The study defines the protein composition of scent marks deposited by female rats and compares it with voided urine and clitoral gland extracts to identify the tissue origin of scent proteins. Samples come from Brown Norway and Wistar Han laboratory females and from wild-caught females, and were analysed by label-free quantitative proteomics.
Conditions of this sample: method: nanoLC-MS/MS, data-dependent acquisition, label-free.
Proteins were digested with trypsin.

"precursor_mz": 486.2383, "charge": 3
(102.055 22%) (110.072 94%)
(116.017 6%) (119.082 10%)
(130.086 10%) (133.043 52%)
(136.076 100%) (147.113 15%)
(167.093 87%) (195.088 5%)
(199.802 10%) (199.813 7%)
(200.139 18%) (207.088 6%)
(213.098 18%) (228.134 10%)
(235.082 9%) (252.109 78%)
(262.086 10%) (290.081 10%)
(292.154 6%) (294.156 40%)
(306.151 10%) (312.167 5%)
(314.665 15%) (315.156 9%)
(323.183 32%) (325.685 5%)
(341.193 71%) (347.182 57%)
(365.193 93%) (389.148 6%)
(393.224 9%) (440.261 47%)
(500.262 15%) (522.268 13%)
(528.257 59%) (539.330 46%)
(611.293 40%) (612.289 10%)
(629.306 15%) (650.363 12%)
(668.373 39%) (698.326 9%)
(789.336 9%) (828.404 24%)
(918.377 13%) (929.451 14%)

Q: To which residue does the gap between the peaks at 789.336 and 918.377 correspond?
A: Delta = 129.041; match: glutamate (E) (residue mass 129.043).

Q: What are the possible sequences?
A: HNLYTC(+57.02)EVVH(+57.02)K
Posterior probability: 90%

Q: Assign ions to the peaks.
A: E immonium at 102.055, H immonium at 110.072, y(1)-NH3 at 130.086, C(cam) immonium at 133.043, Y immonium at 136.076, y(1) at 147.113, NL-CO internal at 200.139, NL internal at 228.134, b(2)-NH3 at 235.082, b(2) at 252.109, TC(+57.02) internal at 262.086, C(+57.02)E internal at 290.081, VH(+57.02) internal at 294.156, b(5)-H2O++ at 306.151, b(5)++ at 315.156, y(2)-H2O at 323.183, y(5)-H2O++ at 325.685, y(2) at 341.193, b(3)-H2O at 347.182, b(3) at 365.193, C(+57.02)EV internal at 389.148, VVH(+57.02) internal at 393.224, y(3) at 440.261, a(4) at 500.262, EVVH(+57.02) internal at 522.268, b(4) at 528.257, y(4) at 539.330, b(5)-H2O at 611.293, b(5) at 629.306, y(5)-H2O at 650.363, y(5) at 668.373, b(6) at 789.336, y(6) at 828.404, b(7) at 918.377, y(7) at 929.451